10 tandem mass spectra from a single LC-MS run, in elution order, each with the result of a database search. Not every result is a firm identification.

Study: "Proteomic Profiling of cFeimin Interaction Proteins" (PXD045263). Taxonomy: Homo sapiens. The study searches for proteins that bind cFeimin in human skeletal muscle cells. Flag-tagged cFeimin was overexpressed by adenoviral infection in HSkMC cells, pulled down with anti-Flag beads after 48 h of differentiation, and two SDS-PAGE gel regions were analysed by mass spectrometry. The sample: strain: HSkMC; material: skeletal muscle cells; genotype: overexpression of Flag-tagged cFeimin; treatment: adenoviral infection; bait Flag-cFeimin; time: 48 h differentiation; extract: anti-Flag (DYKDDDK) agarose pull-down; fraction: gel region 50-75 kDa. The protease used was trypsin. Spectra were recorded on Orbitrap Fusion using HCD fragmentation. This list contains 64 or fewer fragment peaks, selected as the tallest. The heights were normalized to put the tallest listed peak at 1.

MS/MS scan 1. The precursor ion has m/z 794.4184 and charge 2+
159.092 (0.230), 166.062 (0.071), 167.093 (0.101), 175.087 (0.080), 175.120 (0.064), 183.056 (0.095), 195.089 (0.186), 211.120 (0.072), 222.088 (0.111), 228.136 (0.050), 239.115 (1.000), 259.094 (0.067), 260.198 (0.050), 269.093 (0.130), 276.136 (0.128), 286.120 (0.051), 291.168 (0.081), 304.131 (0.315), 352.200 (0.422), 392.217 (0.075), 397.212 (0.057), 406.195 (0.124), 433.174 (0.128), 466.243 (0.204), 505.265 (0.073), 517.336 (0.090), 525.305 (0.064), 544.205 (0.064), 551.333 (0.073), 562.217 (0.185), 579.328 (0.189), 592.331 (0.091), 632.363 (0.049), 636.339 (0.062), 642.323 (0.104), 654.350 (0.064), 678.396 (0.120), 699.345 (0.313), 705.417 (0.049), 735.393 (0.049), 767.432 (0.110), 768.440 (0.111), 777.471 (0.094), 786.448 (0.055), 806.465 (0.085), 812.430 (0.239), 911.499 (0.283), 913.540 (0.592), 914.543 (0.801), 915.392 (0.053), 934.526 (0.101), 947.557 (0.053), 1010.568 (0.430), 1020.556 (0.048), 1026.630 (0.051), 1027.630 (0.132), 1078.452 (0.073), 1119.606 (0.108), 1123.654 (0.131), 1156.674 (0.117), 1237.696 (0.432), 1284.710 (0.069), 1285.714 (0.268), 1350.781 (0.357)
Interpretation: TW[Oxidation]EEIPALDKELK (75%)
Measured neutral mass: 1586.822 Da
Fragment assignments:
159.09	immonium W
260.20	y(2)
276.14	a(2)
286.12	b(2)-H2O
304.13	b(2)
433.17	b(3)
517.34	y(4)
544.21	b(4)-H2O
562.22	b(4)
632.36	y(5)
913.54	y(8)
1026.63	y(9)
1284.71	y(11)

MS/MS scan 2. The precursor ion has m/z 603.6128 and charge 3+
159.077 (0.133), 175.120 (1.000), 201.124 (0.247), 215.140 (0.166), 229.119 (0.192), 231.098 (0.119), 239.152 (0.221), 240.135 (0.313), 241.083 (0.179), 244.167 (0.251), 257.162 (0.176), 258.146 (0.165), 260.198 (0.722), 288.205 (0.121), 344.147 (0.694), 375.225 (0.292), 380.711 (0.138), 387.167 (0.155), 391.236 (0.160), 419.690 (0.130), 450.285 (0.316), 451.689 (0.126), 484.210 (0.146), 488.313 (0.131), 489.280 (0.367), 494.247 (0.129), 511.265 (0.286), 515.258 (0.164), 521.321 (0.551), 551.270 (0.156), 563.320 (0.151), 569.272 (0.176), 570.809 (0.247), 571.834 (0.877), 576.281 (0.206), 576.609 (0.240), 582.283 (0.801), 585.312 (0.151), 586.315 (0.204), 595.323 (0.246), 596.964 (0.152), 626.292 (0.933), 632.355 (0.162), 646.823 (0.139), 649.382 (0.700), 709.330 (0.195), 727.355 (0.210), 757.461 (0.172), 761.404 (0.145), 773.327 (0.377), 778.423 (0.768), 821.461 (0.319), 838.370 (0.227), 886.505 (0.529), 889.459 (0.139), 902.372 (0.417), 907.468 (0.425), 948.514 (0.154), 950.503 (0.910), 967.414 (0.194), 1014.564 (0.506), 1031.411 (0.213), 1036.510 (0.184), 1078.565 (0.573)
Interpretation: [Carbamidomethyl]-RPAEDM[Oxidation]EEEQAFKR (55%) or RPAE[Carbamidomethyl]DM[Oxidation]EEEQAFKR (15%)
Measured neutral mass: 1807.817 Da
Fragment assignments (best match):
175.12	y(1)
380.71	y(6)-H2O++
387.17	b(6)++
450.29	y(3)
451.69	b(7)++
511.27	b(4)
521.32	y(4)
582.28	precursor-CH4SO+++
626.29	b(5)
632.36	y(5)-NH3
649.38	y(5)
709.33	b(6)-CH4SO
761.40	y(6)-NH3
773.33	b(6)
778.42	y(6)
838.37	b(7)-CH4SO
889.46	y(7)-H2O
902.37	b(7)
907.47	y(7)
967.41	b(8)-CH4SO
1031.41	b(8)
1036.51	y(8)

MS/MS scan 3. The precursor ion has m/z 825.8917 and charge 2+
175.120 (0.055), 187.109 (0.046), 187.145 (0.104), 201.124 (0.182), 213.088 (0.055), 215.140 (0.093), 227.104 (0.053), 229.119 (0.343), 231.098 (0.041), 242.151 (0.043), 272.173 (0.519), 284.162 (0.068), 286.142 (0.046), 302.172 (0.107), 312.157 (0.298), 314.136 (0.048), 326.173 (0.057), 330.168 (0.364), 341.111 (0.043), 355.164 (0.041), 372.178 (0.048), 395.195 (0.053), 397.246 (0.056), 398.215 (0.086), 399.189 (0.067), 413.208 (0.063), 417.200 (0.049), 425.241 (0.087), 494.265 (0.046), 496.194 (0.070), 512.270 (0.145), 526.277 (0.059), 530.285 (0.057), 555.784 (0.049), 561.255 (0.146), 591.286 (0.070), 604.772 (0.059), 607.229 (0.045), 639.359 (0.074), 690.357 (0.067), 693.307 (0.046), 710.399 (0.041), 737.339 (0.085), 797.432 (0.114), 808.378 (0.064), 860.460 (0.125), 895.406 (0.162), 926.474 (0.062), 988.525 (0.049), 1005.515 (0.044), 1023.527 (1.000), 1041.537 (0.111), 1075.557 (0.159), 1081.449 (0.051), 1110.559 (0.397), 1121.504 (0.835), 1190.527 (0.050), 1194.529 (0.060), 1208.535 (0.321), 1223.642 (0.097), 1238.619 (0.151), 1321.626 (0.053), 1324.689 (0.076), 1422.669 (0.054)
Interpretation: VETLSPESALQGS[Phospho]PR (99%)
Modifications: phosphorylation on S13
Chemical formula: C66H112N19O28P
Measured neutral mass: 1649.769 Da
Fragment assignments:
175.12	y(1)
187.15	int. TL-CO
201.12	a(2)
213.09	int. ET-H2O
215.14	int. TL
227.10	int. PE
229.12	b(2)
231.10	int. ET
242.15	int. LQ
272.17	y(2)
302.17	a(3)
312.16	b(3)-H2O
314.14	int. SPE
330.17	b(3)
398.22	y(4)-H3PO4
425.24	b(4)-H2O
496.19	y(4)
512.27	b(5)-H2O
526.28	y(5)-H3PO4
530.29	b(5)
555.78	y(11)-H3PO4++
561.26	y(10)++
604.77	y(11)++
607.23	y(5)-NH3
639.36	y(6)-H3PO4
710.40	y(7)-H3PO4
737.34	y(6)
797.43	y(8)-H3PO4
808.38	y(7)
895.41	y(8)
926.47	y(9)-H3PO4
1023.53	y(10)-H3PO4
1110.56	y(11)-H3PO4
1121.50	y(10)
1190.53	y(11)-H2O
1208.54	y(11)
1223.64	y(12)-H3PO4
1321.63	y(12)
1324.69	y(13)-H3PO4
1422.67	y(13)

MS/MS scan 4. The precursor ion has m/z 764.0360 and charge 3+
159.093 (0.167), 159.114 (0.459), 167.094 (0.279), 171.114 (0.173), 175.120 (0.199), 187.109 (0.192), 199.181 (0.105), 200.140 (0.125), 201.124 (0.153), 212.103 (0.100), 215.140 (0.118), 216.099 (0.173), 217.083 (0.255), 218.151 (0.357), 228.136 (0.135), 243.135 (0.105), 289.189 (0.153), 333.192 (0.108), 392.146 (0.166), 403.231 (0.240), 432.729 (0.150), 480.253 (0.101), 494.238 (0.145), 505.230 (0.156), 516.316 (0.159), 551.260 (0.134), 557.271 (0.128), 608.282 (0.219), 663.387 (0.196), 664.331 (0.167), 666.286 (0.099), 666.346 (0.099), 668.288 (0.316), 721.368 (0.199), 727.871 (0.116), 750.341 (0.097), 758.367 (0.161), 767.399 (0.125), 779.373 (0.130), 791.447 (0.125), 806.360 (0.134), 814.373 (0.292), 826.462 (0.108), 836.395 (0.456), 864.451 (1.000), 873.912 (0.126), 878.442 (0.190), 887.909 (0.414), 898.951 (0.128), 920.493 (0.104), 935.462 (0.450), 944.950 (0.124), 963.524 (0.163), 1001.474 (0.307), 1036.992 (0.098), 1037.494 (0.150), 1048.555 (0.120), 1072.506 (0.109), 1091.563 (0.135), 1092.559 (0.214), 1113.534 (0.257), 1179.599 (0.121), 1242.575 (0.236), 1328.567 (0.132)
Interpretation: LDQHGHNLTPEEQQM[Oxidation]LQQK (95%)
Modifications: oxidation on M15
Chemical formula: C95H152N30O34S
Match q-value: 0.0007
Measured neutral mass: 2289.086 Da
Fragment assignments:
201.12	a(2)
403.23	y(3)
494.24	b(4)
516.32	y(4)
551.26	b(5)
557.27	b(10)++
750.34	b(13)++
758.37	precursor-NH3+++
814.37	b(14)++
887.91	b(15)++
898.95	y(15)++
1072.51	b(18)++
1113.53	b(10)
1242.58	b(11)

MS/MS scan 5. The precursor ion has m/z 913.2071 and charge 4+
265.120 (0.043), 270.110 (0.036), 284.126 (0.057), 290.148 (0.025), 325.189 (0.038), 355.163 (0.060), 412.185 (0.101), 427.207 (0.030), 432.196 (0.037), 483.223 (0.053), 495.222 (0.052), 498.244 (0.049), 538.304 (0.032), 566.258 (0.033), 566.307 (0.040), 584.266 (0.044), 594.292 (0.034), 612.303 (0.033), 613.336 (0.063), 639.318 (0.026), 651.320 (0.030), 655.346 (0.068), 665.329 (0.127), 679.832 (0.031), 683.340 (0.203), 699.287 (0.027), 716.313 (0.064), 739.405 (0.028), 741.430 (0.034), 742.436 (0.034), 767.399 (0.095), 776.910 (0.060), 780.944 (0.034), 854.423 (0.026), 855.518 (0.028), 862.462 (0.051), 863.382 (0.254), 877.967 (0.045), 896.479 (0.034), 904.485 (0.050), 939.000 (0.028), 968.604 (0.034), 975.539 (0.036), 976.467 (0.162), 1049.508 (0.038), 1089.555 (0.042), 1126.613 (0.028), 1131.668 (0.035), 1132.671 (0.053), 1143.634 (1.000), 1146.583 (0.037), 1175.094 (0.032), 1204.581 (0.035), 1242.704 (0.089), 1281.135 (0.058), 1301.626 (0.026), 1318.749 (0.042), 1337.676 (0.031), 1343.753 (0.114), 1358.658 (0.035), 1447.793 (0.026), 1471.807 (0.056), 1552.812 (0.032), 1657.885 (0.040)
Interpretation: VTVEHPDKLEEKFPQVAATGDGPDIIFW[Dioxidation]AHDR (40%)
Measured neutral mass: 3648.799 Da
Fragment assignments:
270.11	int. DGP
290.15	y(2)
325.19	int. PQV
427.21	y(3)
432.20	y(6)++
498.24	y(4)
651.32	y(10)++
679.83	y(11)++
699.29	y(5)-NH3
716.31	y(5)
776.91	b(13)++
854.42	b(24)+++
863.38	y(6)
939.00	b(16)++
976.47	y(7)
1049.51	y(19)++
1089.56	y(8)
1146.58	b(21)++
1175.09	b(22)++
1204.58	y(9)
1281.14	b(24)++
1301.63	y(10)
1337.68	b(25)++
1358.66	y(11)
1552.81	b(13)

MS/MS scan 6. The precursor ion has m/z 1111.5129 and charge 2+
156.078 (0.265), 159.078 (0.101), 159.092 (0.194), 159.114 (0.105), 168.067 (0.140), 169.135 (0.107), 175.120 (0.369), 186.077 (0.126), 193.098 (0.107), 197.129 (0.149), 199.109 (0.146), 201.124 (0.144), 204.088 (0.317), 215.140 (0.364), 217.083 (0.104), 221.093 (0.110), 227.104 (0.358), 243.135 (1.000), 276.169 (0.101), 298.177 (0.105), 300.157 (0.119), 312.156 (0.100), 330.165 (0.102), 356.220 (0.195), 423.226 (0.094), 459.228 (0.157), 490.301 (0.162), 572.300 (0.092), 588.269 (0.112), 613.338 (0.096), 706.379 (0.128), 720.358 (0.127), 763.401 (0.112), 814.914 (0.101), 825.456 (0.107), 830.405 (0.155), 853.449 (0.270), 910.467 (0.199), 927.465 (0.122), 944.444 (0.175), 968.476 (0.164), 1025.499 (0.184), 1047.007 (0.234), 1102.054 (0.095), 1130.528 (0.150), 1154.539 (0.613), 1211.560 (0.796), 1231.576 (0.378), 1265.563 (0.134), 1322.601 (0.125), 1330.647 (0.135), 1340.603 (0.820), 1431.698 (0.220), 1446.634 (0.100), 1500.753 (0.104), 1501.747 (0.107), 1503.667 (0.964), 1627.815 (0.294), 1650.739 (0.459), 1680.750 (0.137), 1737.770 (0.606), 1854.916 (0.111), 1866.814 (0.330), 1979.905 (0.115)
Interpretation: IEIESFYEGE[Carbamidomethyl]DFSETLTR (30%) or IEIESFYEGED[Carbamidomethyl]FSETLTR (20%) or IEIESFYEGEDFSE[Carbamidomethyl]TLTR (15%) or IEIESFYE[Carbamidomethyl]GEDFSETLTR (5%)
Measured neutral mass: 2221.011 Da
Fragment assignments (best match):
175.12	y(1)
215.14	a(2)
217.08	int. ES
243.14	b(2)
276.17	y(2)
312.16	int. IES-H2O
330.17	int. IES
356.22	b(3)
490.30	y(4)
572.30	b(5)
706.38	y(6)
853.45	y(7)
968.48	y(8)
1154.54	y(9)
1211.56	y(10)
1322.60	y(11)-H2O
1340.60	y(11)
1503.67	y(12)
1650.74	y(13)
1737.77	y(14)
1866.81	y(15)
1979.91	y(16)

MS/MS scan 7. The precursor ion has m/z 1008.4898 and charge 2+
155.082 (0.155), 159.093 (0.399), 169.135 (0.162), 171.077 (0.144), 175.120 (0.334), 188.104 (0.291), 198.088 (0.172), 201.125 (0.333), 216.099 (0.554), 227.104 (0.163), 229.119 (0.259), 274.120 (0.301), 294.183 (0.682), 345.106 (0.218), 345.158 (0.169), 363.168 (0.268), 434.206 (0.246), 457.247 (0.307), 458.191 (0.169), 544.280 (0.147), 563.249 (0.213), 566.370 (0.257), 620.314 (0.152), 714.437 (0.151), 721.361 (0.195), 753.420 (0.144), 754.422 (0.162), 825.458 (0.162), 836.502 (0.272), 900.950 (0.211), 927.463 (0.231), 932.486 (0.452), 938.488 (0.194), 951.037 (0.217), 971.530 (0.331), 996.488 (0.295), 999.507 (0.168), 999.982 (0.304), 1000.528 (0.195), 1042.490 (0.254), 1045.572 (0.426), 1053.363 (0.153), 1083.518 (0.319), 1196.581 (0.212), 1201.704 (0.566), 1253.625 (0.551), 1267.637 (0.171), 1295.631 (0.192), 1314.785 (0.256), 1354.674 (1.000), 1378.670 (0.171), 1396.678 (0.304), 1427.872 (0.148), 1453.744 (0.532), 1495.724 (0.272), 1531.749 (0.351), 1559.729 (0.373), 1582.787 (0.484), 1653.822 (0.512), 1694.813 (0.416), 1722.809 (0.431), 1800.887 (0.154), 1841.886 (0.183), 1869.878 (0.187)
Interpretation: none found
Measured neutral mass: 2014.965 Da

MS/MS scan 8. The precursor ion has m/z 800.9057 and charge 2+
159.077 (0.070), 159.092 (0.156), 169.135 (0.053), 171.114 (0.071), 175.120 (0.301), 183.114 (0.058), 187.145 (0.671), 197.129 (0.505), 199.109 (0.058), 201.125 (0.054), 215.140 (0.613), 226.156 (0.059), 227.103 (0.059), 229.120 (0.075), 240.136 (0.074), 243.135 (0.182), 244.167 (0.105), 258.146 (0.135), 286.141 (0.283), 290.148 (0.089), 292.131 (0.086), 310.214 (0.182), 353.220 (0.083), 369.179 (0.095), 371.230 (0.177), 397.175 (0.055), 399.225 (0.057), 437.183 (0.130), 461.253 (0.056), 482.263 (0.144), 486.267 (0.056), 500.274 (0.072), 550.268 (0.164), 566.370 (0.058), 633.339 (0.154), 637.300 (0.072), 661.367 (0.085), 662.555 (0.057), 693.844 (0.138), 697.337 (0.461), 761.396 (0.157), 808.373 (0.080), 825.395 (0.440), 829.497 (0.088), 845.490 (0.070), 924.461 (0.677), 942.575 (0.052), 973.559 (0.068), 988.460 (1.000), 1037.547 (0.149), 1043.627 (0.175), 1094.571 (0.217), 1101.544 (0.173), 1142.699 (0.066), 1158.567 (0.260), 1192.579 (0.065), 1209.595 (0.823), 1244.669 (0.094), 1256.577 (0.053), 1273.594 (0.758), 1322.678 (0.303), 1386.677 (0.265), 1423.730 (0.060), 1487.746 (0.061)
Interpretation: ITLN[Deamidated]GIYQFIM[Oxidation]DR (99%)
Modifications: deamidation on N4 and oxidation on M11
Chemical formula: C72H113N17O22S
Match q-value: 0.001
Measured neutral mass: 1599.797 Da
Fragment assignments:
171.11	int. GI
175.12	y(1)
187.15	a(2)
197.13	b(2)-H2O
201.13	int. LN[Deamidated]-CO
215.14	b(2)
229.12	int. LN[Deamidated]
286.14	int. LN[Deamidated]G
290.15	y(2)
292.13	int. YQ
310.21	b(3)-H2O
399.23	int. LN[Deamidated]GI
437.18	y(3)
482.26	b(5)-H2O
486.27	y(4)-CH4SO
500.27	b(5)
550.27	y(4)
633.34	y(5)-CH4SO
637.30	y(10)++
693.84	y(11)++
697.34	y(5)
761.40	y(6)-CH4SO
808.37	y(6)-NH3
825.40	y(6)
924.46	y(7)-CH4SO
988.46	y(7)
1037.55	y(8)-CH4SO
1094.57	y(9)-CH4SO
1101.54	y(8)
1158.57	y(9)
1209.60	y(10)-CH4SO
1256.58	y(10)-NH3
1273.59	y(10)
1322.68	y(11)-CH4SO
1386.68	y(11)
1423.73	y(12)-CH4SO

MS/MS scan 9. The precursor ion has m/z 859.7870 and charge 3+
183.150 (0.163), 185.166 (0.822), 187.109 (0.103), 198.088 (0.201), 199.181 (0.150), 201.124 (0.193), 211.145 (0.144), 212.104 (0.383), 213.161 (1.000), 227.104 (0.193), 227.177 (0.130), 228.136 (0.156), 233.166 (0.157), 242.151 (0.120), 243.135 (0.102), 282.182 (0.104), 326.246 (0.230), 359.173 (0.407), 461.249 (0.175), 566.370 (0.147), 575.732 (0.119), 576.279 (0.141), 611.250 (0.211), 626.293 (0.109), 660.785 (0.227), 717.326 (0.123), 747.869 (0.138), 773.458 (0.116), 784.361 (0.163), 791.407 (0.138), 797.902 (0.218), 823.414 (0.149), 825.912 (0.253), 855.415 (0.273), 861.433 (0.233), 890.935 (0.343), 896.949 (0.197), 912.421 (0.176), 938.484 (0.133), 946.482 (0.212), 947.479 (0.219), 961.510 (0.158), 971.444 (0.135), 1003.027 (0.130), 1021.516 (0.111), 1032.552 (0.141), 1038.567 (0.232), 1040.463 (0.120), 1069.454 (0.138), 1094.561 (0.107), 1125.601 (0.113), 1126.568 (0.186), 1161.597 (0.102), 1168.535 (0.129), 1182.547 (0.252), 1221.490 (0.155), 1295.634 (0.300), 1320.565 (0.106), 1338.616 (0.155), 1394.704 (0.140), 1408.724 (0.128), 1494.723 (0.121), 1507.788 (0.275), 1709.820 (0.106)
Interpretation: VILPNFLAN[Deamidated]GGDGFQM[Oxidation]IKDELLR (90%)
Modifications: deamidation on N9 and oxidation on M16
Chemical formula: C116H185N29O35S
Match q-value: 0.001
Measured neutral mass: 2576.339 Da
Fragment assignments:
185.17	a(2)
213.16	b(2)
326.25	b(3)
359.17	int. PNF
773.46	y(6)
797.90	y(14)++
823.41	y(15)-CH4SO++
855.42	y(15)++
890.94	y(16)++
947.48	y(17)++
1094.56	y(20)-CH4SO++
1126.57	y(20)++
1709.82	y(15)

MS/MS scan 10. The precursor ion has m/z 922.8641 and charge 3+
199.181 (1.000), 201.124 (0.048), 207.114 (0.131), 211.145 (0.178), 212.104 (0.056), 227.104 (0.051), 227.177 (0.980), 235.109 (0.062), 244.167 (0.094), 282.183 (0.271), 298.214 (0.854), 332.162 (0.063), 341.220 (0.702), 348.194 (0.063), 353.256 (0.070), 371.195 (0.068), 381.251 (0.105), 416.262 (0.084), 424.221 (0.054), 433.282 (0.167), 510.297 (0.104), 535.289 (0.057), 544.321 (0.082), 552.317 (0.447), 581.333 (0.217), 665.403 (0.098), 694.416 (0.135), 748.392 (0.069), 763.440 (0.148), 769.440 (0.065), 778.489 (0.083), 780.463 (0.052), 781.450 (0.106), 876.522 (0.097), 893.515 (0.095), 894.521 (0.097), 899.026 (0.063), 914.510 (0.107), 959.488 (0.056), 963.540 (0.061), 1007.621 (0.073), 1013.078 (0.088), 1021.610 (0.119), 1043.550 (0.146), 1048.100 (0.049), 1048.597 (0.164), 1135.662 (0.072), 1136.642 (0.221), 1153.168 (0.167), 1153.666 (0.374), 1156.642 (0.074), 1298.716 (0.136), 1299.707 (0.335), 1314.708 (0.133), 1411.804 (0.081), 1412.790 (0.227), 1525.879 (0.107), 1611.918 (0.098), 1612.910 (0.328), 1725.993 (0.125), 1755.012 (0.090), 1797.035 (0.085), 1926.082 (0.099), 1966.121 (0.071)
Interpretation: LIAYPIAVEALSLIYN[Deamidated]KDLLPNPPK (98%)
Modifications: deamidation on N16
Chemical formula: C132H212N28O36
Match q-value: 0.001
Measured neutral mass: 2765.570 Da
Fragment assignments:
199.18	a(2)
201.12	int. LS
207.11	int. AY-CO
211.15	int. PI
212.10	int. PN
227.18	b(2)
235.11	int. AY
244.17	y(2)
282.18	int. PIA
298.21	b(3)
332.16	int. AYP
341.22	y(3)
348.19	int. IAY
371.20	int. AVEA
381.25	int. PIAV
510.30	int. PIAVE
535.29	y(5)-NH3
552.32	y(5)
581.33	int. PIAVEA
665.40	y(6)
763.44	y(13)++
778.49	y(7)
893.52	y(8)
894.52	y(8) isotope
899.03	y(16)++
963.54	y(17)++
1013.08	y(18)++
1021.61	y(9)
1048.60	y(19)++
1136.64	y(10)
1153.67	y(21)++
1299.71	y(11)
1412.79	y(12)
1525.88	y(13)
1612.91	y(14)
1725.99	y(15)
1797.04	y(16)
1926.08	y(17)